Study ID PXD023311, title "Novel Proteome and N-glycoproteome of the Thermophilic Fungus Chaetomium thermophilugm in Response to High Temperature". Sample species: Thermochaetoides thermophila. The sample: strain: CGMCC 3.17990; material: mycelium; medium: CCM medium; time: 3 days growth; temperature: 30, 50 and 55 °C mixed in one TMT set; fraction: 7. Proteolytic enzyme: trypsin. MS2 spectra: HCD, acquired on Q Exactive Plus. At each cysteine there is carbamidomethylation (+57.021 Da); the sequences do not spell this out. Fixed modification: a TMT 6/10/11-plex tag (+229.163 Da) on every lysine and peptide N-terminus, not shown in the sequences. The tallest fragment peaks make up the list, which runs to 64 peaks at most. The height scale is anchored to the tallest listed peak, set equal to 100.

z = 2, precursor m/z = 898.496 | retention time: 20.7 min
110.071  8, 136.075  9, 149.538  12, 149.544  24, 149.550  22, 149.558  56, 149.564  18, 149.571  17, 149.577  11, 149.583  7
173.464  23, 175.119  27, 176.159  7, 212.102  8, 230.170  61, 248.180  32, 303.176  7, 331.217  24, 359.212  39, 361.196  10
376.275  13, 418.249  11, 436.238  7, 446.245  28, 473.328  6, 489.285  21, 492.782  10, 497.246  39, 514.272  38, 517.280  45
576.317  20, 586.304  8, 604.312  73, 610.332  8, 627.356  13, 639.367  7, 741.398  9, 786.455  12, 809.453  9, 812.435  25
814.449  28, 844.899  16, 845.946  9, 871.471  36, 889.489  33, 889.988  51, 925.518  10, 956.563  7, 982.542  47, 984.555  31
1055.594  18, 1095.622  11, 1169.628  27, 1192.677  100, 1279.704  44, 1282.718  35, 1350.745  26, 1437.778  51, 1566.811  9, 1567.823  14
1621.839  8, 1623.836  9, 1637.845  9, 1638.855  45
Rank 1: ESASPIGIANLPNQR, firm
Mods: only the fixed ones; Calculated mass: 1794.9791 Da; Matched intensity: 71%; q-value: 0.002; Protein: Putative GTP binding protein (CTHT_0061230, G0SF92); Peptide ends: one end was not made by the enzyme; Order taken from the database: P12-N13
Fragment matches:
175.119	y1
212.102	internal PN
230.170	intact tag
303.176	y2
331.217	a1
359.212	b1
418.249	a2
446.245	b2
489.285	a3
497.246	y4-NH3
514.272	y4
517.280	b3
576.317	a4
586.304	b4-H2O
604.312	b4
610.332	y5-NH3
627.356	y5
741.398	y6
786.455	a6
812.435	y7
814.449	b6
871.471	b7
889.489	prec-H2O^2
889.988	prec-NH3^2
925.518	y8
956.563	a8
982.542	y9
984.555	b8
1055.594	b9
1095.622	y10
1169.628	b10
1192.677	y11
1279.704	y12
1282.718	b11
1350.745	y13
1437.778	y14